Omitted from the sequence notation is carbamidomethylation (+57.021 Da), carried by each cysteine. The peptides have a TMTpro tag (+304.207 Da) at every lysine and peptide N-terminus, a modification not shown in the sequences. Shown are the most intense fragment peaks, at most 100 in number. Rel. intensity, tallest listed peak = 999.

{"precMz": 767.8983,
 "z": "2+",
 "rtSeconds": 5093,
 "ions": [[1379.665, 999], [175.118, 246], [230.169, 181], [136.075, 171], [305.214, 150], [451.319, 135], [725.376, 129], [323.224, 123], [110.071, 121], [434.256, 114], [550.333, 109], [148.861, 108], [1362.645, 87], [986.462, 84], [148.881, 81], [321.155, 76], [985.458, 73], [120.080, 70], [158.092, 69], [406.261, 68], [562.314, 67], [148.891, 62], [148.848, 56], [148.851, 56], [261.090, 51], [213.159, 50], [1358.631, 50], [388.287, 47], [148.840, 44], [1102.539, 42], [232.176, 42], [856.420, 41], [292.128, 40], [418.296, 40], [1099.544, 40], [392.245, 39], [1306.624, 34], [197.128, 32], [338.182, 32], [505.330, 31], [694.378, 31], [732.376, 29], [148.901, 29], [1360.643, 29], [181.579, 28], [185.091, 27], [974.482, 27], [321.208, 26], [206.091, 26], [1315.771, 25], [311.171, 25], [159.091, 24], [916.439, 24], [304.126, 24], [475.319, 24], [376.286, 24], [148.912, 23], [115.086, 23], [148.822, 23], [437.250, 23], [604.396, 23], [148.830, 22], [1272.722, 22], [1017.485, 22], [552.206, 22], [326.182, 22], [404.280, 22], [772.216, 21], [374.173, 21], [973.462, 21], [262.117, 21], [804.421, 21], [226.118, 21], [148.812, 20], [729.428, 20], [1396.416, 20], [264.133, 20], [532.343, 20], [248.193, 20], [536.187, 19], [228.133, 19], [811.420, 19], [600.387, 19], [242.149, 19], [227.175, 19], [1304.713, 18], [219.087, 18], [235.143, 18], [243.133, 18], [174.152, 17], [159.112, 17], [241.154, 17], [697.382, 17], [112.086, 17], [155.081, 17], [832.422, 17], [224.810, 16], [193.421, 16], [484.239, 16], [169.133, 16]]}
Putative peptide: EQYMELVYR
Probability: 99%
PTMs: only the fixed ones | Formula: C63[13C]7H108N14[15N]2O20S | Mass error: -0.1 ppm | Explained intensity: 28% | Bond coverage: 8 of 8 | From protein: DNA-directed RNA polymerase I subunit RPA1 (Polr1a, O35134) | Residues: 658-666 | Protein's organism: Mus musculus | Precursor neutral mass: 1533.782 Da | Stretches of unproven order: none
Fragment ions:
112.086: imm R-NH3
136.075: imm Y
158.092: y1-NH3
175.118: y1
305.214: cleaved tag
321.155: y2-NH3
338.182: y2
374.173: internal MEL
406.261: a1
434.256: b1
437.250: y3
550.333: y4
552.206: internal QYME
562.314: b2
697.382: a3
725.376: b3
856.420: b4
985.458: b5
986.462: b5 13C

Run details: Sample source (organism): Mus musculus. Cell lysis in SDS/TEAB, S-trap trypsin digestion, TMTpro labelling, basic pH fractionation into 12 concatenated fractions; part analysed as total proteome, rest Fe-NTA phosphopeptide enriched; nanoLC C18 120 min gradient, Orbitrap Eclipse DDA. Sample conditions: material: chondrocytes; extract: total protein (unenriched); fraction: 11. Protein digestion was performed with trypsin.